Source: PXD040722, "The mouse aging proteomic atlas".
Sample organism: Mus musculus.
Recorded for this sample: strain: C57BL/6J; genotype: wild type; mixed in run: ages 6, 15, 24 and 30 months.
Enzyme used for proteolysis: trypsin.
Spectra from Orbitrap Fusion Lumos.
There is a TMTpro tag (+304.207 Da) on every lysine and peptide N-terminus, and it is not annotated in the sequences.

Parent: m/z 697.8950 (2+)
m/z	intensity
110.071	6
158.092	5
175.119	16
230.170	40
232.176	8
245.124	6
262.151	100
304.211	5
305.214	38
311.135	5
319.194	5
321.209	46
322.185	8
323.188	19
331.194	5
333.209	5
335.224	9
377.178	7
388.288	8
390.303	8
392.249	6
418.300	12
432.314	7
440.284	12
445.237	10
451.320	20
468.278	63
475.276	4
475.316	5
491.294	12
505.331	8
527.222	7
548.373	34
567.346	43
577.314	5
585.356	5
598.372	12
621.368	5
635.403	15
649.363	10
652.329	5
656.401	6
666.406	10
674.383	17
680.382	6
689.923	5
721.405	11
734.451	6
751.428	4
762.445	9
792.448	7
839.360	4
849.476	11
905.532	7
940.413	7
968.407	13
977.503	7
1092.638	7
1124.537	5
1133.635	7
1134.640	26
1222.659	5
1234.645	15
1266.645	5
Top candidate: LSTDAILDSR 99%
Formula: C53[13C]7H104N14[15N]2O21
Share of listed intensity explained: 29%
Order not fixed by the main ion series: T3-D4
Peak assignments: y1 175.119 | y2 262.151 | y3 377.178 | y6 674.383 | b1 418.300 | b2 505.331 | b4 721.405 | b5 792.448 | b6 905.532 | b8 1133.635 | y1-NH3 158.092 | y2-NH3 245.124 | a1 390.303 | tag ion 305.214